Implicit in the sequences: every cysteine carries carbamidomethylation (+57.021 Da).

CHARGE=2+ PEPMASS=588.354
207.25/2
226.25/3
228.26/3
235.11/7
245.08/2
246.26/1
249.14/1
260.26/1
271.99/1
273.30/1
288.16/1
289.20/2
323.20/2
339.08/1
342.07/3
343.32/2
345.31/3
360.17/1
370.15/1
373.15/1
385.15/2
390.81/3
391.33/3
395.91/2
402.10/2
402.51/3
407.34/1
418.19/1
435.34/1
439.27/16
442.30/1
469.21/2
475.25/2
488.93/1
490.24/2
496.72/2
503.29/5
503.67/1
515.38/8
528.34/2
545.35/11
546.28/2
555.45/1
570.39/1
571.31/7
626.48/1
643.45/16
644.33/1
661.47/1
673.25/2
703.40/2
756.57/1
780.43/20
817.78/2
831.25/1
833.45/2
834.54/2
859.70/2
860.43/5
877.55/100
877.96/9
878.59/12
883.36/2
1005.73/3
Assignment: AVKPHQIGGIR
How sure: high, 99%
Lower-ranked matches: none found
PTMs: none; Calculated monoisotopic mass: 1174.6935 Da; Matched intensity: 55%; Bond coverage: 6 of 10; Neutral mass: 1174.693 Da; Residues whose order the peaks leave open: A1-V2, Q6-I7, G9-R11
Peaks accounted for:
207.25/2 ?
226.25/3 ?
228.26/3 ?
235.11/7 ?
245.08/2 ?
246.26/1 ?
249.14/1 ?
260.26/1 ?
271.99/1 ?
273.30/1 ?
288.16/1 ?
289.20/2 ?
323.20/2 ?
339.08/1 ?
342.07/3 ?
343.32/2 ?
345.31/3 y3+
360.17/1 ?
370.15/1 ?
373.15/1 ?
385.15/2 ?
390.81/3 y7++
391.33/3 ?
395.91/2 ?
402.10/2 ?
402.51/3 y4+
407.34/1 ?
418.19/1 ?
435.34/1 ?
439.27/16 y8++
442.30/1 ?
469.21/2 ?
475.25/2 ?
488.93/1 ?
490.24/2 ?
496.72/2 ?
503.29/5 y9++
503.67/1 ?
515.38/8 ?
528.34/2 ?
545.35/11 ?
546.28/2 ?
555.45/1 ?
570.39/1 ?
571.31/7 ?
626.48/1 ?
643.45/16 y6+
644.33/1 ?
661.47/1 ?
673.25/2 ?
703.40/2 ?
756.57/1 ?
780.43/20 y7+
817.78/2 ?
831.25/1 ?
833.45/2 ?
834.54/2 ?
859.70/2 ?
860.43/5 ?
877.55/100 y8+
877.96/9 ?
878.59/12 ?
883.36/2 ?
1005.73/3 y9+

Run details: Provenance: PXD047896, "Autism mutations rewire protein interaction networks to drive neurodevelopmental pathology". The sample comes from Homo sapiens. Sample conditions: method: Orbitrap Fusion Lumos, label-free. The sample was digested using trypsin. The fragmentation method was HCD. Low-resolution MS/MS; allow 0.5 m/z on fragment masses.